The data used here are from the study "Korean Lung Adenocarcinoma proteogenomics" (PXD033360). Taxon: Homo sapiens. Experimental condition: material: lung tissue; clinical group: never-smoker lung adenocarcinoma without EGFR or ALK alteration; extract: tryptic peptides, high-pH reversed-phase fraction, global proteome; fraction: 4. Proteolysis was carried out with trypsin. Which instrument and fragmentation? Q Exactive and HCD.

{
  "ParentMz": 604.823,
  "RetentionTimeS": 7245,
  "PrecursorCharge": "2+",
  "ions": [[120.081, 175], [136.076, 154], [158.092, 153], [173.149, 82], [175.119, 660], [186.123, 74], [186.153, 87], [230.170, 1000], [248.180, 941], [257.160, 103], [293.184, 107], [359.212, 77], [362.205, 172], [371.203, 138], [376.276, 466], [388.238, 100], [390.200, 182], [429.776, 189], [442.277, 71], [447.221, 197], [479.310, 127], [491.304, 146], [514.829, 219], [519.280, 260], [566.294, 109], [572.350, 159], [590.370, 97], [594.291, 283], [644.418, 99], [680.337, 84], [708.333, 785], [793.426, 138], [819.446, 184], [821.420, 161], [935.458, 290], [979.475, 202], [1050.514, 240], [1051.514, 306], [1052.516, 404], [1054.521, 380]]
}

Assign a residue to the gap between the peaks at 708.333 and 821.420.
It works out to 113.087, which fits leucine or isoleucine (L/I) (residue mass 113.084).

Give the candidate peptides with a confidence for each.
(tmt)-C(cam)GFNINVR
Probability: 99%

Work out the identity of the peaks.
intact tag 230.170
b4+ 708.333
y1+ 175.119
b6+ 935.458
b3+ 594.291
b2+ 447.221
y7+ 819.446
b1+ 390.200
immonium F 120.081
a1+ 362.205
b5+ 821.420
y1-NH3+ 158.092
y3-NH3+ 371.203
a5+ 793.426
a3+ 566.294
y2-NH3+ 257.160
a4+ 680.337

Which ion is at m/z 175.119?
m/z 175.119 corresponds to y1+, i.e. the last residue (R), charge 1+.

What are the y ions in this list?
y1 and y7.

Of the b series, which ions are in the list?
b1, b2, b3, b4, b5 and b6.